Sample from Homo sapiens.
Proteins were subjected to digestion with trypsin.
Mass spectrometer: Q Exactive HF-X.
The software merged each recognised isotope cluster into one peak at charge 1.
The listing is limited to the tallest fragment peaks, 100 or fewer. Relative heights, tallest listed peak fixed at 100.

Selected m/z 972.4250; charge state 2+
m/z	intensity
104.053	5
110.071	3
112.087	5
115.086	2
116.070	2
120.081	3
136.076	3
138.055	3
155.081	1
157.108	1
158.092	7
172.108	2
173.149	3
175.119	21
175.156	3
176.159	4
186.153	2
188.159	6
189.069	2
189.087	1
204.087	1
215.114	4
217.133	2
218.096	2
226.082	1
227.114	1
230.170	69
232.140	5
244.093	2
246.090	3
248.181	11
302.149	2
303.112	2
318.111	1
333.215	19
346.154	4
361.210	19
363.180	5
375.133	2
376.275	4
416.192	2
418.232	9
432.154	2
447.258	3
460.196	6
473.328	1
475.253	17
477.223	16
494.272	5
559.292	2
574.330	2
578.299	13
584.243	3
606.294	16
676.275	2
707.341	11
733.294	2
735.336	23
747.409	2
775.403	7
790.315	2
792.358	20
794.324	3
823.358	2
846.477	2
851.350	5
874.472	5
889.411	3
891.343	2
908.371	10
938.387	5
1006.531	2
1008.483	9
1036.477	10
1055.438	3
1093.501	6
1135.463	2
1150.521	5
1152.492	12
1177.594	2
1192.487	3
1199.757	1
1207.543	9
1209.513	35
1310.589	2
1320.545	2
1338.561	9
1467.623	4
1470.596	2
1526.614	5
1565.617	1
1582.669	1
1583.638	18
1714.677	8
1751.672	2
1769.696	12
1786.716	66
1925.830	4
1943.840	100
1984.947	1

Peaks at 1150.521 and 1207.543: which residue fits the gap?
The spacing of 57.022 matches glycine (G), whose residue mass is 57.021.

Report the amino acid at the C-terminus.
R, arginine.

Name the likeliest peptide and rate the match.
[TMT6plex]-MGGMEGPFGGGMENMGR (very strong)

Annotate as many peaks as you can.
precursor+ (1943.840), cleaved tag (230.170), y12+ (1209.513), b5+ (735.336), y1+ (175.119), b6+ (792.358), b1+ (361.210), a1+ (333.215), y16+ (1583.638), b3+ (475.253), y4+ (477.223), b4+ (606.294), a4+ (578.299), y11+ (1152.492), a5+ (707.341), y9+ (908.371), b8+ (1036.477), b11+ (1207.543), a8+ (1008.483), b2+ (418.232), y1-NH3+ (158.092), y4-NH3+ (460.196), b9+ (1093.501), y8+ (851.350), y3+ (363.180), b10+ (1150.521), y2+ (232.140), y15+ (1526.614), Imm-R-NH3 (112.087), Imm-M (104.053), y2-NH3+ (215.114), b13+ (1467.623), y3-NH3+ (346.154), b7+ (889.411), y12-NH3+ (1192.487), Imm-F (120.081), NM internal (246.090), a3+ (447.258), y7+ (794.324), y10+ (1055.438), EN internal (244.093), MEN internal (375.133), GMEN internal (432.154), PFGGG internal (416.192), y9-NH3+ (891.343), NMG internal (303.112), y11-NH3+ (1135.463), GM internal (189.069), NM-CO internal (218.096), GPF internal (302.149), y13-H2O+ (1320.545), y16-H2O+ (1565.617), EN-H2O internal (226.082), GP internal (155.081), y1-H2O+ (157.108), GME internal (318.111)

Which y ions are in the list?
y1, y2, y3, y4, y7, y8, y9, y10, y11, y12, y15 and y16.